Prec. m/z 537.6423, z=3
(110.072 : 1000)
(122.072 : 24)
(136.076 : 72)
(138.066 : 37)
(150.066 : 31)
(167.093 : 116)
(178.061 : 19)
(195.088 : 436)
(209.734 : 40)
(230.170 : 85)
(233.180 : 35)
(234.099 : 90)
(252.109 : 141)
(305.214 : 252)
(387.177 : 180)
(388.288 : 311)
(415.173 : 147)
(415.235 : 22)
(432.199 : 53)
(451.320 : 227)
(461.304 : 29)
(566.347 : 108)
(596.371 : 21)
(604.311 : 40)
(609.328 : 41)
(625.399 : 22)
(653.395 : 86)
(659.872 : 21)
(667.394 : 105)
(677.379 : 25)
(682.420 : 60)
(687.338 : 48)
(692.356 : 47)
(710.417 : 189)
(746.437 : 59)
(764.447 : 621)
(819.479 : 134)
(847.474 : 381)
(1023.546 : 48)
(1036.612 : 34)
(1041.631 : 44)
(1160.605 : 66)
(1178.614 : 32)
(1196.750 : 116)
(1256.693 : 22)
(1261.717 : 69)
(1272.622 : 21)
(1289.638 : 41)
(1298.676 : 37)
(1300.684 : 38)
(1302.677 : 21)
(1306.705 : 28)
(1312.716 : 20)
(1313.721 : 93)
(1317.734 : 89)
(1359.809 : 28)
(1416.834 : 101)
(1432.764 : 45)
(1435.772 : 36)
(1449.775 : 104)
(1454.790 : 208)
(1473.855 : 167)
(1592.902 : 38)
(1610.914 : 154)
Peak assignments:
- 451.320: y1+
- 566.347: y2+
- 667.394: y3+
- 764.447: y4+
- 1196.750: y5+
- 1359.809: y6+
- 1416.834: y7+
- 1473.855: y8+
- 195.088: b2+
- 252.109: b3+
- 415.173: b4+
- 847.474: b5+
- 1160.605: b8+
- 746.437: y4-H2O+
- 234.099: b3-H2O+
- 415.235: b5-H2O++
- 167.093: a2+
- 387.177: a4+
- 819.479: a5+
- 1610.914: precursor+
- 596.371: int(YK[TMTpro])
- 653.395: int(GYK[TMTpro])
- 710.417: int(GGYK[TMTpro])
- 110.072: H immonium
- 136.076: Y immonium
- 305.214: whole tag
Rank 1: HGGYK[TMTpro]PTDK[TMTpro]
Probability correct: 99%
Next best: -
Chemical formula: C60[13C]14H117N15[15N]4O20
Calculated monoisotopic mass: 1609.9073 Da
Precursor mass error: -1.4 ppm
Share of listed intensity explained: 71%
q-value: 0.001
Protein's organism: Python bivittatus
Measured neutral mass: 1609.905 Da
Order taken from the database: none

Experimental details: Organism(s): Python bivittatus. Recorded for this sample: material: heart ventricle tissue; mixed: pooled feeding timepoints (TMT multiplex). Proteins were cut into peptides with trypsin. Analysis was carried out on Q Exactive HF-X. Fragments with a clear isotope pattern were recalculated as singly charged ions.